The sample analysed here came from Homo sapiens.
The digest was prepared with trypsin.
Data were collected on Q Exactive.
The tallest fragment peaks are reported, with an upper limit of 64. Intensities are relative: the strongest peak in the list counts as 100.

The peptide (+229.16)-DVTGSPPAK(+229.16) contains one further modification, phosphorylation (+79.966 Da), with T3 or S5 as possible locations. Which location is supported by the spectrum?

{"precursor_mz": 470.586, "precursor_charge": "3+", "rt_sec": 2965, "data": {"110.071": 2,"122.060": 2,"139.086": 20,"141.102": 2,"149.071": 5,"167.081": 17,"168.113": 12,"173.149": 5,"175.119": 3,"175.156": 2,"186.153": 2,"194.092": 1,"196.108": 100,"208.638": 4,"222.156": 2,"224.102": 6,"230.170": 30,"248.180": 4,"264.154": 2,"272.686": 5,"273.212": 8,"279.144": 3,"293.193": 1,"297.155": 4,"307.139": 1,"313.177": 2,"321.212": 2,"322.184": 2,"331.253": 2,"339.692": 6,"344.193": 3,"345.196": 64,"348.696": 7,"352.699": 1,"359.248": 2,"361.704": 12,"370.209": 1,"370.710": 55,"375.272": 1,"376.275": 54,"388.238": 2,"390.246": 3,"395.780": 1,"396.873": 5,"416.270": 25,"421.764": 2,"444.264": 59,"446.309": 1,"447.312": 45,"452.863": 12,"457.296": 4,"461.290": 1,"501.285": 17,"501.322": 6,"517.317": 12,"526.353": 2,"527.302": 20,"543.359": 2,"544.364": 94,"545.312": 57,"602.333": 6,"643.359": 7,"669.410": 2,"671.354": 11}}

Agreement with b3 at 545.312 and b4 at 602.333 is found for S5 but not for T3. The modification is on S5: (+229.16)-DVTGS(+79.97)PPAK(+229.16).

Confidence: 99%
Peak annotations: 376.275 y1, 447.312 y2, 544.364 y3, 272.686 y3^2, 321.212 y4^2, 345.196 b1, 444.264 b2, 545.312 b3, 602.333 b4, 359.248 y1-17, 526.353 y3-18, 527.302 b3-18, 671.354 b5-98, 416.270 a2, 517.317 a3, 230.170 whole tag